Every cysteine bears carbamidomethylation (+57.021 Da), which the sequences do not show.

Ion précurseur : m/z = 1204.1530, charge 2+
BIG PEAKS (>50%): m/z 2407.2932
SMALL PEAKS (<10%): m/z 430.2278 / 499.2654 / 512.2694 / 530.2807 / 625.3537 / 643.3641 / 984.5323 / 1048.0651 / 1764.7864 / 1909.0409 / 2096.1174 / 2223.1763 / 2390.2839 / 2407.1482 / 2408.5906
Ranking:
1. ALQWPSLTVQWLPEVTKPEGK 90%
Modified residues: none
Theoretical neutral mass: 2406.2947 Da
Share of listed intensity explained: 84%
Bonds covered: 5 of 20
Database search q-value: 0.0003
Protein match: Histone-binding protein RBBP7 (Rbbp7, Q60973)
Protein's organism: Mus musculus
Neutral mass: 2406.291 Da
Order not shown by the fragments: A1-L2, P5-L12, P13-K17, P18-K21
Interpreted peaks: 430.2278 y4, 499.2654 b4, 984.5323 y9, 1048.0651 y18 2+, 1909.0409 y17, 2223.1763 y19, 2407.2932 parent

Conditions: Taxon: Mus musculus. The sample: treatment: proximity-dependent biotinylation of Lima1 interactors; extract: anti-biotin antibody enrichment of biotinylated peptides. Enzymatic digestion was performed using trypsin. The peptides were measured on timsTOF Pro. Charge deconvolution was applied to those fragments whose charge was readable.